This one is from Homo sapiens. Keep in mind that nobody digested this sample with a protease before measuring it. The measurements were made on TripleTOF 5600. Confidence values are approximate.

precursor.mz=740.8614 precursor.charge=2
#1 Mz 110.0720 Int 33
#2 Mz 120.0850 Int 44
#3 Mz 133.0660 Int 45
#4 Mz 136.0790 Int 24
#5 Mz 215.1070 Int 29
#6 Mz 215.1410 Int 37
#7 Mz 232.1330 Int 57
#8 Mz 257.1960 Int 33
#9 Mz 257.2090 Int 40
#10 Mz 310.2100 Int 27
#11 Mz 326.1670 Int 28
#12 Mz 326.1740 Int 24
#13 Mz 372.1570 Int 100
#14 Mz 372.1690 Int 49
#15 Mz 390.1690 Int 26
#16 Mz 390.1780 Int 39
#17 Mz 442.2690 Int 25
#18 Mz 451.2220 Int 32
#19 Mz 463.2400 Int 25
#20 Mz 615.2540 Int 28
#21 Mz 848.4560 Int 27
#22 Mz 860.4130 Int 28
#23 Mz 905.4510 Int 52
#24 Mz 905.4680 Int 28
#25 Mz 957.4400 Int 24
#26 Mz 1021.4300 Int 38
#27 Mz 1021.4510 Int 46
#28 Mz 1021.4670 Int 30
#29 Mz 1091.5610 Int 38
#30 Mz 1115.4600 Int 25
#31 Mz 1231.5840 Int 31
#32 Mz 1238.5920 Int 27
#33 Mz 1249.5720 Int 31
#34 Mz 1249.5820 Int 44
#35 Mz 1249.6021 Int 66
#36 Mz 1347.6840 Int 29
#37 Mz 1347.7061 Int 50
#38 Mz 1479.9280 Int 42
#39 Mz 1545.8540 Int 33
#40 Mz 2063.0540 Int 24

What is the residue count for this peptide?
It contains 12 residues.

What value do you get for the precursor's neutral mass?
Take the m/z, subtract 1.00728, multiply what remains by 2, and you get 1479.708 Da.

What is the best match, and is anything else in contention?
EIM[Oxidation]WGYKDPLVN (99%)

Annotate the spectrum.
136.0790 is imm. Y, 215.1070 is y2-NH3, 215.1410 is a2, 232.1330 is y2, 326.1740 is b3-CH4SO, 372.1570 is b3-H2O, 390.1690 is b3, 442.2690 is y4, 615.2540 is b5-H2O, 848.4560 is y7, 905.4680 is y8, 1021.4510 is b8-H2O, 1091.5610 is y9, 1231.5840 is b10-H2O, 1238.5920 is y10, 1249.6021 is b10

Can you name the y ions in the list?
y2, y4, y7, y8, y9 and y10.

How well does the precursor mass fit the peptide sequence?
Against the calculated m/z of 740.8607, the error is +1.0 ppm.

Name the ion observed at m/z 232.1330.
m/z: 232.1330 | Ion: y2 | Description: the last 2 residues (VN), charge 1+

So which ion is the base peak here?
The ion observed at m/z 372.1570 is b3-H2O. It represents the first 3 residues (EIM), charge 1+ after loss of water.